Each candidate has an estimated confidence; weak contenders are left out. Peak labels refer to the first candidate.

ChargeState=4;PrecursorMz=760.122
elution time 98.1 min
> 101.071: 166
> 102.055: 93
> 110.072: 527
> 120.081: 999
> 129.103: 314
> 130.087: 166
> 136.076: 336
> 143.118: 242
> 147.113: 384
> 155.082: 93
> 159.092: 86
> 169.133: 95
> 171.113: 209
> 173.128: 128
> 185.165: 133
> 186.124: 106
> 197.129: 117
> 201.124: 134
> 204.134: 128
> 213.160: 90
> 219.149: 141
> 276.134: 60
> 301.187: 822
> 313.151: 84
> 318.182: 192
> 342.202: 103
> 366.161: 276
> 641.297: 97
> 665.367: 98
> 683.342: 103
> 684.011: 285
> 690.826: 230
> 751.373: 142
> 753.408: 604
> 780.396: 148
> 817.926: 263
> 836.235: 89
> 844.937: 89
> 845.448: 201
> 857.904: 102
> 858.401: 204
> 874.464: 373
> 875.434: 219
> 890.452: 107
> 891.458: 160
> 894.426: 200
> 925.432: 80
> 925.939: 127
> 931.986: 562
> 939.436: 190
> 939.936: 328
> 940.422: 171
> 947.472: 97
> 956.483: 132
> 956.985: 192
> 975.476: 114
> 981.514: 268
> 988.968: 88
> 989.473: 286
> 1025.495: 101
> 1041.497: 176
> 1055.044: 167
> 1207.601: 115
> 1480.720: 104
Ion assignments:
147.11 → y(1)
665.37 → y(6)
780.40 → y(7)
894.43 → y(8)
1041.50 → y(9)
201.12 → b(2)
690.83 → b(13)(2+)
129.10 → y(1)-H2O
130.09 → y(1)-NH3
925.94 → b(17)-NH3(2+)
173.13 → a(2)
101.07 → imm. Q
102.06 → imm. E
120.08 → imm. F
136.08 → imm. Y
Candidates:
  VTGTLDANRSSYDVFQLEFNDGAYNIK | fairly high, 90%
Mods: none; Theoretical neutral mass: 3036.4465 Da; Bonds covered: 7 of 26; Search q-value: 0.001

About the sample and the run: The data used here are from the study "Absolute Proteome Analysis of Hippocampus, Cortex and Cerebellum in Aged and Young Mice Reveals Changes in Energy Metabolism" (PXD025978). Species sampled: Mus musculus. Digestion of the proteins employed trypsin. Acquisition: HCD on Q Exactive HF.